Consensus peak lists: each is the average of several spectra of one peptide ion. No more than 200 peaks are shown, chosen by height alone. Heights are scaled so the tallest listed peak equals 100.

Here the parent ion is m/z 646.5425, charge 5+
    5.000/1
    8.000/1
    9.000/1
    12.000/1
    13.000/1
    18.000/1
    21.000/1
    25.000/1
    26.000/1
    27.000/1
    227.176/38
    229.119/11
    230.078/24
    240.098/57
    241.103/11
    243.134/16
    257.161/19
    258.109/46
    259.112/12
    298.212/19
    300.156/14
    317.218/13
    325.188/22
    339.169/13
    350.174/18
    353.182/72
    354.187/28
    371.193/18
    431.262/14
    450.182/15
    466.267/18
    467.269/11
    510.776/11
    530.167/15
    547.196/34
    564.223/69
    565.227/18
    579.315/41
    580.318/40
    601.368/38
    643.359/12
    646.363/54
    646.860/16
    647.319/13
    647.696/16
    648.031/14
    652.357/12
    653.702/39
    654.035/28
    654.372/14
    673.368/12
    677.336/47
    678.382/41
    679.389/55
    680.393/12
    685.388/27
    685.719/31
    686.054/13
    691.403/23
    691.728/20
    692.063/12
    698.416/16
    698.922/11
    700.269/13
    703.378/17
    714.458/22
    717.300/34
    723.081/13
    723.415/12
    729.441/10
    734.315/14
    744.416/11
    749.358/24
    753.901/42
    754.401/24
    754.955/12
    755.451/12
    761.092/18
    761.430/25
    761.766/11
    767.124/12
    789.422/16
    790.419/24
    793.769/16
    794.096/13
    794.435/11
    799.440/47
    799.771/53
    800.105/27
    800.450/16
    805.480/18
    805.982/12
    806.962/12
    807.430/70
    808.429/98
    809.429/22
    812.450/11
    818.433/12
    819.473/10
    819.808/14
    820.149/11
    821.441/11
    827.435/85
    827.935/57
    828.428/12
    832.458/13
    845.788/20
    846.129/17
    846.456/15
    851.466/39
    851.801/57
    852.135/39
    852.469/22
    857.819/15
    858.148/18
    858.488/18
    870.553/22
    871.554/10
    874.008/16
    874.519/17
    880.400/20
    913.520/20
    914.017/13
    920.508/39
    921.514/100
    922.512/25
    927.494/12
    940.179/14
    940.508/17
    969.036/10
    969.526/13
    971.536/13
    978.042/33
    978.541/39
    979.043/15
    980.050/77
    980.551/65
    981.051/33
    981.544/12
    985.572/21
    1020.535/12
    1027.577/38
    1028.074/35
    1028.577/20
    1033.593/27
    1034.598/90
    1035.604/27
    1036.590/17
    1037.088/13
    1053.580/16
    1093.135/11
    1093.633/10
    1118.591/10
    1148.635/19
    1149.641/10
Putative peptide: MGFNNLGVDNLVENVKKAHYDGVLGINIGK
How sure: high, 99%
Formula: C143H230N40O43S
Calculated mass: 3227.6761 Da
Matched intensity: 30%
Protein: Dihydroorotate dehydrogenase (quinone) (pyrD, P0A7E1)
Residues: 113-142
Species: Escherichia coli
Stretches of unproven order: M1-N4, N14-V15, K16-A18, G22-V23, G25-I26, I28-K30
Annotation: y3 (317.22), y4 (431.26), y6 (601.37), y7 (714.46), y9 (870.55), y10 (985.57), y11 (1148.64), y12²⁺ (643.36), y15²⁺ (806.96), y17²⁺ (913.52), y18²⁺ (978.04), y18³⁺ (652.36), y19²⁺ (1027.58), y19³⁺ (685.39), y20³⁺ (723.08), y21³⁺ (761.09), y22³⁺ (799.44), y23³⁺ (832.46), y24³⁺ (851.47), b4 (450.18), b5 (564.22), y18-H2O²⁺ (969.04), y18-NH3²⁺ (969.53), b5-NH3 (547.20), b7-NH3 (717.30), b5+i (565.23), y19³⁺+i (685.72), y19³⁺+2i (686.05), y20³⁺+i (723.42), y21³⁺+i (761.43), y21³⁺+2i (761.77), y22³⁺+i (799.77), y22³⁺+2i (800.11), y22³⁺+3i (800.45), y24³⁺+i (851.80), y24³⁺+2i (852.14), y24³⁺+3i (852.47), y9+i (871.55), y17²⁺+i (914.02), y18²⁺+i (978.54), y18²⁺+2i (979.04), y19²⁺+i (1028.07), y19²⁺+2i (1028.58), y11+i (1149.64)

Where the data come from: Sample species: Escherichia coli. Frag. method: HCD.